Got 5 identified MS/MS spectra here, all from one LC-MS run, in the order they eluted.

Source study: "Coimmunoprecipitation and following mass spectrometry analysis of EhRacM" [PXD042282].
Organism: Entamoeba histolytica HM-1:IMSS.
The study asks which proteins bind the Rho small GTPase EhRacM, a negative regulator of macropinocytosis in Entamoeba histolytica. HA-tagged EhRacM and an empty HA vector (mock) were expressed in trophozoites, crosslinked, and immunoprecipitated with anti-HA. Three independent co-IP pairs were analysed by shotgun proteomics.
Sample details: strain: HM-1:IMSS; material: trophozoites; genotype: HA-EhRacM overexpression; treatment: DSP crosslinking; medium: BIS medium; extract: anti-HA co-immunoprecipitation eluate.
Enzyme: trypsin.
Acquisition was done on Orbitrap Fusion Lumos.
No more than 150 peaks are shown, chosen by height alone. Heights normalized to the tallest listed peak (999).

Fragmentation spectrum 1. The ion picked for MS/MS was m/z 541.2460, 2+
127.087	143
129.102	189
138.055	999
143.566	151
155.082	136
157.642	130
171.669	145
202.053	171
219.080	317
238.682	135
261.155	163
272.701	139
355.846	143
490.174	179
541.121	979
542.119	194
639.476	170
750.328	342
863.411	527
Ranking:
  AM[Oxidation]IDSTDANK - probable, 90%
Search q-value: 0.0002
From protein: Uncharacterized protein (EHI_177190, C4LY33)
Neutral mass: 1080.477 Da
Assigned peaks: y_1-H2O at 129.102, b_2-CH4SO at 155.082, b_2 at 219.080, y_2 at 261.155, y_7 at 750.328, y_8 at 863.411

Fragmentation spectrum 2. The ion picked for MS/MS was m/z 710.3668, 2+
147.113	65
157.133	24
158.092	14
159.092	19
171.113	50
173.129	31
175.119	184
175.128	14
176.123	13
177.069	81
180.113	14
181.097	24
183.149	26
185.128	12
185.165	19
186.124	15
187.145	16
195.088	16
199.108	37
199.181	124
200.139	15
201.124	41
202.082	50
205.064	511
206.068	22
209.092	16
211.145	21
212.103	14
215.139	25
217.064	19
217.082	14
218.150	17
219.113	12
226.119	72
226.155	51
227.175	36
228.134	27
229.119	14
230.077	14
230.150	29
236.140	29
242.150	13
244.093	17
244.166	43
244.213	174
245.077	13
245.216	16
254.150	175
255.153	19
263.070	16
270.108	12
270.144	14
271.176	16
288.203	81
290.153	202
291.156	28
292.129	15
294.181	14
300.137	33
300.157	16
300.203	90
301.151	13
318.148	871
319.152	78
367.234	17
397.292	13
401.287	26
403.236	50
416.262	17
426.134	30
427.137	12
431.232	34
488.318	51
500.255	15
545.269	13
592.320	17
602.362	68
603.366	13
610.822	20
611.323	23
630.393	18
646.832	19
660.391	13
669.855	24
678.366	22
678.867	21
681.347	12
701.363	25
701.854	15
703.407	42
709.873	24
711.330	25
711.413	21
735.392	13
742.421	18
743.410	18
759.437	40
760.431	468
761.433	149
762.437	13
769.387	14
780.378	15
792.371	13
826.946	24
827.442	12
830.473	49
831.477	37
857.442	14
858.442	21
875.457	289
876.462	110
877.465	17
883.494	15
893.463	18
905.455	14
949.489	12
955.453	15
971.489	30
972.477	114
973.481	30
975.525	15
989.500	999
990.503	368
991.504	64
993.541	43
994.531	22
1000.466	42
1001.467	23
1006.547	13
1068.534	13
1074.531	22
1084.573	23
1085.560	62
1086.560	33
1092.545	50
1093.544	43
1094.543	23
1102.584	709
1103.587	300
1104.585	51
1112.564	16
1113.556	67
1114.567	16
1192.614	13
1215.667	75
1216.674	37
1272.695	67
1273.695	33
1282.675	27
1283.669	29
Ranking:
  M[Oxidation]GLINDGTNSILR - confident, 99%
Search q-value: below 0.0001
From protein: Phosphoinositide phosphatase, putative (EHI_141860, C4LW32)
Neutral mass: 1418.719 Da
Assigned peaks: y_1-NH3 at 158.092, int GL at 171.113, int SI-CO at 173.129, y_1 at 175.119, y_1 13C at 176.123, a_2 at 177.069, int LI-CO at 199.181, int IN-CO at 200.139, int SI at 201.124, int NS at 202.082, b_2 at 205.064, b_2 13C at 206.068, int LI at 227.175, int IN at 228.134, int ND at 230.077, b_3-CH4SO at 254.150, b_3-CH4SO 13C at 255.153, y_2-NH3 at 271.176, y_2 at 288.203, a_3 at 290.153, a_3 13C at 291.156, b_3-H2O at 300.137, b_3 at 318.148, b_3 13C at 319.152, b_4-CH4SO at 367.234, y_3 at 401.287, a_4 at 403.236, b_4 at 431.232, y_4 at 488.318, b_5 at 545.269, y_5 at 602.362, y_5 13C at 603.366, prec-CH4SO 2+ at 678.366, prec-CH4SO 2+ 13C at 678.867, prec-H2O 2+ at 701.363, prec-NH3 2+ at 701.854, y_6 at 703.407, y_7-H2O at 742.421, y_7-NH3 at 743.410, y_7 at 760.431, y_7 13C at 761.433, y_7 13C2 at 762.437, y_8-H2O at 857.442, y_8 at 875.457, y_8 13C at 876.462, y_8 13C2 at 877.465, b_10-CH4SO at 955.453, y_9-H2O at 971.489, y_9-NH3 at 972.477, y_9-NH3 13C at 973.481, y_9 at 989.500, y_9 13C at 990.503, y_9 13C2 at 991.504, b_11-CH4SO at 1068.534, y_10-H2O at 1084.573, y_10-NH3 at 1085.560, y_10-NH3 13C at 1086.560, y_10 at 1102.584, y_10 13C at 1103.587, y_10 13C2 at 1104.585, y_11 at 1215.667, y_11 13C at 1216.674, y_12 at 1272.695, y_12 13C at 1273.695

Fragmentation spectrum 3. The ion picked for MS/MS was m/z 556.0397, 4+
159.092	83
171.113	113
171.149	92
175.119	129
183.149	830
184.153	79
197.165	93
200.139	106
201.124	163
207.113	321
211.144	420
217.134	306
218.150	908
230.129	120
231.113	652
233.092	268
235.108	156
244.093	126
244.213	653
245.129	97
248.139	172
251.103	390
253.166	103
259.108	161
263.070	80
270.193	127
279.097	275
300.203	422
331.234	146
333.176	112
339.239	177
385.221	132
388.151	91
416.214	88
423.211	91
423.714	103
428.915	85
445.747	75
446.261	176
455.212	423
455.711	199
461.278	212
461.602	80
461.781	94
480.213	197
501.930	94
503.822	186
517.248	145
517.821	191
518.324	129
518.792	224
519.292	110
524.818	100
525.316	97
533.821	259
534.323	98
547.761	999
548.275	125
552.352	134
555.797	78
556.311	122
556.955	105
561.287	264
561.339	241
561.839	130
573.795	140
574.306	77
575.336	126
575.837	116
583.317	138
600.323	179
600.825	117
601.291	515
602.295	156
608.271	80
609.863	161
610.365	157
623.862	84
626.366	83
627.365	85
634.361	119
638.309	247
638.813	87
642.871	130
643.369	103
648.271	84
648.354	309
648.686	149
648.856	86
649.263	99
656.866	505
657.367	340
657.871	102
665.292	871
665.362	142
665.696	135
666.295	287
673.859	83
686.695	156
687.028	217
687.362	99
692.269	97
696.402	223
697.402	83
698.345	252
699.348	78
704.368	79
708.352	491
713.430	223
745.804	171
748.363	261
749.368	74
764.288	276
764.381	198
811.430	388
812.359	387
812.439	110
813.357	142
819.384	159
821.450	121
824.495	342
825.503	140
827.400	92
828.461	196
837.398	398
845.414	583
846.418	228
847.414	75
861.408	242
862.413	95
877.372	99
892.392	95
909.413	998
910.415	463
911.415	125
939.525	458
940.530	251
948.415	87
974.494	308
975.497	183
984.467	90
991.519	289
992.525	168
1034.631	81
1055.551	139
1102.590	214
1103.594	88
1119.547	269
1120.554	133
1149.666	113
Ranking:
  YDLRPSELKPLPFGQM[Oxidation]DAK - confident, 99%
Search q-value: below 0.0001
From protein: Phospholipase B-like (EHI_118820, C4LYN0)
Neutral mass: 2220.130 Da
Assigned peaks: y_2-H2O at 200.139, y_2-NH3 at 201.124, y_2 at 218.150, a_2 at 251.103, b_2 at 279.097, y_3 at 333.176, int LKP at 339.239, int DLR at 385.221, y_4-CH4SO at 416.214, y_8-CH4SO 2+ at 423.211, y_8 2+ at 455.212, y_8 2+ 13C at 455.711, y_4 at 480.213, b_10 2+ at 600.323, b_10 2+ 13C at 600.825, y_6-CH4SO at 601.291, y_6-CH4SO 13C at 602.295, y_5 at 608.271, y_6-NH3 at 648.271, y_17 3+ at 648.354, y_17 3+ 13C at 648.686, b_11 2+ at 656.866, b_11 2+ 13C at 657.367, b_11 2+ 13C2 at 657.871, y_6 at 665.292, y_6 13C at 666.295, y_18 3+ at 686.695, y_18 3+ 13C at 687.028, y_18 3+ 13C2 at 687.362, int PFGQM[Oxidation]D at 692.269, y_7-CH4SO at 748.363, y_7-CH4SO 13C at 749.368, y_7 at 812.359, y_7 13C at 813.357, y_8-CH4SO at 845.414, y_8-CH4SO 13C at 846.418, y_8-CH4SO 13C2 at 847.414, b_7 at 861.408, b_7 13C at 862.413, y_8-NH3 at 892.392, y_8 at 909.413, y_8 13C at 910.415, y_8 13C2 at 911.415, b_8 at 974.494, b_8 13C at 975.497, y_10-CH4SO at 1055.551, b_9 at 1102.590, b_9 13C at 1103.594, y_10 at 1119.547, y_10 13C at 1120.554
Probably co-isolated: QFEFDDIAK [z=2] - y_3 at 331.234, y_4 at 446.261, y_5 at 561.287, y_6 at 708.352, y_7 at 837.398, y_8 at 984.467

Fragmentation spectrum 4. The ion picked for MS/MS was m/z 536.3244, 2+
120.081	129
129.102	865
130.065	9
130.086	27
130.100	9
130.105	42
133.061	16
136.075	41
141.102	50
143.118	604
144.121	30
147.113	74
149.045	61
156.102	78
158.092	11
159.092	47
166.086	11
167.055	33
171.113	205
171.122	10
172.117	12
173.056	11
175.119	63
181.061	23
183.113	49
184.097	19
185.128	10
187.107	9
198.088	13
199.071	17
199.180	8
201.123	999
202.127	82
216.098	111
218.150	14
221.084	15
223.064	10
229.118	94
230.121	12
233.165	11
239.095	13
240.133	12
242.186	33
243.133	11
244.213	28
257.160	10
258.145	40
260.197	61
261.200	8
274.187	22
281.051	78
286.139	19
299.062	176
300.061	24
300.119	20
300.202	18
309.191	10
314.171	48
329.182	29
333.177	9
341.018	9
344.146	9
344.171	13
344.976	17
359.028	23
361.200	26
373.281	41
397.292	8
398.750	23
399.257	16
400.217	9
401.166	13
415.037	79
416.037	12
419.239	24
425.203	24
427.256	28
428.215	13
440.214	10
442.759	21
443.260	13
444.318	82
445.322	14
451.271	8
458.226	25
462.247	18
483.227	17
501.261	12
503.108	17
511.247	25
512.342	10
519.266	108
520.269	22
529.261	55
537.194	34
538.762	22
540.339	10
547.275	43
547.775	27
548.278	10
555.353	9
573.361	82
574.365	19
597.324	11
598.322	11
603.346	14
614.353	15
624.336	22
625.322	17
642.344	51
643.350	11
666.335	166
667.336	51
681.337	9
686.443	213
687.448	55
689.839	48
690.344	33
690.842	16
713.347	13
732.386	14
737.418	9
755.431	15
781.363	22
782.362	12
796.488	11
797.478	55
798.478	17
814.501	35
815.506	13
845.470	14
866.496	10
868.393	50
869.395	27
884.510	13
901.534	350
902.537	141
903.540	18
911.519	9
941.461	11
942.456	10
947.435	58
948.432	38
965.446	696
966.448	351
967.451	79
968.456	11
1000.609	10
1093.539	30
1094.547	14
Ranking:
  AVSQLEALLK - confident, 99%
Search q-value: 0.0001
From protein: Adenylate kinase (AK, O96907)
Neutral mass: 1070.634 Da
Assigned peaks: y_1-H2O at 129.102, y_1-NH3 at 130.086, a_2 at 143.118, a_2 13C at 144.121, y_1 at 147.113, b_2 at 171.113, b_2 13C at 172.117, b_3-H2O at 240.133, y_2-H2O at 242.186, b_3 at 258.145, y_2 at 260.197, y_2 13C at 261.200, int LEA at 314.171, int SQL at 329.182, y_3 at 373.281, y_7-H2O 2+ at 398.750, int LEAL at 427.256, y_8-NH3 2+ at 442.759, y_8-NH3 2+ 13C at 443.260, y_4 at 444.318, y_4 13C at 445.322, y_8 2+ at 451.271, int SQLE at 458.226, y_5-H2O at 555.353, y_5 at 573.361, y_5 13C at 574.365, y_6 at 686.443, y_6 13C at 687.448, y_7-H2O at 796.488, y_7-NH3 at 797.478, y_7-NH3 13C at 798.478, y_7 at 814.501, y_7 13C at 815.506, y_8-NH3 at 884.510, y_8 at 901.534, y_8 13C at 902.537, y_8 13C2 at 903.540, y_9 at 1000.609
Probably co-isolated: DIDGLKPSDFGTWR [z=3] - y_1 at 175.119, b_2 at 229.118, b_3 at 344.146, y_2 at 361.200, b_4 at 401.166, y_3 at 462.247, y_4 at 519.266, b_6 at 642.344, y_5 at 666.335, y_6 at 781.363, y_7 at 868.393, b_9 at 941.461, y_8 at 965.446, y_9 at 1093.539

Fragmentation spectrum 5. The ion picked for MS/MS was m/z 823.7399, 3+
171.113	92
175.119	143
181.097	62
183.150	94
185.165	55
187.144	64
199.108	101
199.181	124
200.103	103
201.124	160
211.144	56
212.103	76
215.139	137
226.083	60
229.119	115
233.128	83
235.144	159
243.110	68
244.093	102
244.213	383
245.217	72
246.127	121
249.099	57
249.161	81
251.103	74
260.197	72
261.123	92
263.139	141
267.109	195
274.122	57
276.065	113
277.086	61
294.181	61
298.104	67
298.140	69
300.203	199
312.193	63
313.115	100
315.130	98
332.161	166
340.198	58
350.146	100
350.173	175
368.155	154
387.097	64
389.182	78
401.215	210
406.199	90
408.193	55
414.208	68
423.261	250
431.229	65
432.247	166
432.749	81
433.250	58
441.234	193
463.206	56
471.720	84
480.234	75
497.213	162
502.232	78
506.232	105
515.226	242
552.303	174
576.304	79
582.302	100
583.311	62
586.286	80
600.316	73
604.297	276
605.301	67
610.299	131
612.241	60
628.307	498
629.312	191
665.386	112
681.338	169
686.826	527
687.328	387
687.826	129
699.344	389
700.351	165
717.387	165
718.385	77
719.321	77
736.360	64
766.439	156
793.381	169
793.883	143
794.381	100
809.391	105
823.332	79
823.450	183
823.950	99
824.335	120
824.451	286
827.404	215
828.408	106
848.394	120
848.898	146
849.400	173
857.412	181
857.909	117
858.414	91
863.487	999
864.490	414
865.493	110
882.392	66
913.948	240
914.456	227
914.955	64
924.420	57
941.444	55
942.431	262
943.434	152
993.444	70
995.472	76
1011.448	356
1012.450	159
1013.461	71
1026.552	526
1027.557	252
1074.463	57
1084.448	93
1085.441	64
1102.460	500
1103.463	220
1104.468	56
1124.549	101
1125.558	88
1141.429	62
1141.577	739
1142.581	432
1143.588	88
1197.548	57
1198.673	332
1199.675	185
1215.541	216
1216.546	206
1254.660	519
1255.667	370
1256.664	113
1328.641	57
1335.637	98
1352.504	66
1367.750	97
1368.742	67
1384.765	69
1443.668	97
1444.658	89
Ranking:
  EHTFIAQDC[Carbamidomethyl]IIDYPTLEYIK - confident, 99%
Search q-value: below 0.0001
From protein: Chitinase domain-containing protein 1 (EHI_001880, C4M5K2)
Neutral mass: 2468.198 Da
Assigned peaks: int PT-CO at 171.113, int PT-H2O at 181.097, int TL-CO at 187.144, int PT at 199.108, int AQ at 200.103, int ID-CO at 201.124, int TL at 215.139, int ID at 229.119, int YP-CO at 233.128, int QD at 244.093, int C[Carbamidomethyl]I-CO at 246.127, b_2-H2O at 249.099, y_2 at 260.197, int YP at 261.123, b_2 at 267.109, int C[Carbamidomethyl]I at 274.122, int DC[Carbamidomethyl] at 276.065, int PTL-H2O at 294.181, int PTL at 312.193, int AQD at 315.130, b_3-H2O at 350.146, b_6 2+ at 350.173, b_3 at 368.155, int LEY at 406.199, b_7 2+ at 414.208, y_3 at 423.261, y_7 2+ at 432.247, y_7 2+ 13C at 432.749, y_7 2+ 13C2 at 433.250, int PTLE at 441.234, b_8-NH3 2+ at 463.206, b_8 2+ at 471.720, b_4-H2O at 497.213, int DC[Carbamidomethyl]II at 502.232, b_4 at 515.226, y_4 at 552.303, a_5 at 600.316, int PTLEY at 604.297, int PTLEY 13C at 605.301, b_5-H2O at 610.299, b_5 at 628.307, b_5 13C at 629.312, y_5 at 665.386, b_6-H2O at 681.338, b_6 at 699.344, b_6 13C at 700.351, y_6 at 766.439, b_7-H2O at 809.391, b_7 at 827.404, b_7 13C at 828.408, y_7 at 863.487, y_7 13C at 864.490, y_7 13C2 at 865.493, b_8-H2O at 924.420, b_8 at 942.431, b_8 13C at 943.434, y_8 at 1026.552, y_8 13C at 1027.557, a_9 at 1074.463, b_9-H2O at 1084.448, b_9 at 1102.460, b_9 13C at 1103.463, b_9 13C2 at 1104.468, y_9-NH3 at 1124.549, y_9-NH3 13C at 1125.558, y_9 at 1141.577, y_9 13C at 1142.581, y_9 13C2 at 1143.588, b_10 at 1215.541, b_10 13C at 1216.546, y_10 at 1254.660, y_10 13C at 1255.667, y_10 13C2 at 1256.664, b_11 at 1328.641, y_11 at 1367.750, y_11 13C at 1368.742, b_12 at 1443.668